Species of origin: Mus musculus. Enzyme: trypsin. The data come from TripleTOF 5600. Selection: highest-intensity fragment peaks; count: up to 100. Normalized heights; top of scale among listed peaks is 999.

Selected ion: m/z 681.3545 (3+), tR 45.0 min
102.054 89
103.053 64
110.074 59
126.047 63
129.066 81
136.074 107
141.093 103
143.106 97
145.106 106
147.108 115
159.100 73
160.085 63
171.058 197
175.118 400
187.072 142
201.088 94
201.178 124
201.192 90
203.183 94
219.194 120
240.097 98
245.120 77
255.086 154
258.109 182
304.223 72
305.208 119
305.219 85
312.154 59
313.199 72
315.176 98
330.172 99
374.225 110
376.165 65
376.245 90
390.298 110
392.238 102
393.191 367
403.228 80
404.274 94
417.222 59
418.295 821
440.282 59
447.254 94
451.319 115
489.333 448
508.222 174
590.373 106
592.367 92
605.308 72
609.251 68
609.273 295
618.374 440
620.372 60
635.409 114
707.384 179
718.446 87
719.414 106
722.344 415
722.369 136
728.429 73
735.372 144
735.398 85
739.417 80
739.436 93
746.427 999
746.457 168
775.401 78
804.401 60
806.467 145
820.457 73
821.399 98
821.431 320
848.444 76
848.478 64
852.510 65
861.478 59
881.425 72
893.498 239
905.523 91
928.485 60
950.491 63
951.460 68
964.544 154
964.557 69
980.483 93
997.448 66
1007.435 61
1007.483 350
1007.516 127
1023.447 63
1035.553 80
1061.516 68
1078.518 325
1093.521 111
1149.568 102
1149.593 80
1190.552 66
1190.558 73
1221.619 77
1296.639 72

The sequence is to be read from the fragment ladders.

A precursor at m/z 681.3545 with charge 3+ means a neutral mass of 2041.042 Da.

y series, reading in from the C-terminus, initial value water plus a proton (19.018):
y1 175.118: +156.100 = R
y3 393.191: +218.073 = possibly A + M(+15.99), or M + S (order not shown)
y4 508.222: +115.031 = D
y5 609.273: +101.051 = T
y6 722.344: +113.071 = L/I
y7 821.431: +99.087 = V
y9 1007.483: +186.052 = possibly A + D, or E + G (order not shown)
y10 1078.518: +71.035 = A
y11 1149.568: +71.050 = A
y12 1296.639: +147.071 = F
Delta (MH+ - last y): 745.41 = a stretch of undetermined residues

Start at 1.007 (a proton) and follow the b series from the N-terminus:
b1 418.295: +417.288 = L/I with the terminal +304.21
b2 489.333: +71.038 = A
b3 618.374: +129.041 = E
b4 746.427: +128.053 = Q
b5 893.498: +147.071 = F
b6 964.544: +71.046 = A

So far the sequence reads [iTRAQ8plex]-LAEQFAA[gap 186.052]VLTD[gap 218.073]R, with masses in place of the unread parts. Read L as L or I.

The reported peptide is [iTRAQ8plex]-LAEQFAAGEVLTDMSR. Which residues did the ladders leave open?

186.052 Da is GE, whose residues add up to 186.064.
218.073 Da is MS, whose residues add up to 218.073.
Calculated mass 2041.046 Da; observed 2041.042 Da.

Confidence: almost certain, 99%
Marked peaks: y1 175.118, y3 393.191, y4 508.222, y5 609.273, y6 722.344, y7 821.431, y9 1007.483, y10 1078.518, y11 1149.568, y12 1296.639, b1 418.295, b2 489.333, b3 618.374, b4 746.427, b5 893.498, b6 964.544, b9 1221.619, y2-17 245.120, y3-17 376.165, y7-17 804.401, b4-18 728.429, a1 390.298, a3 590.373, int(AG) 129.066, int(GE) 187.072, int(AE) 201.088, int(EQ-18) 240.097, int(EQ) 258.109, imm(E) 102.054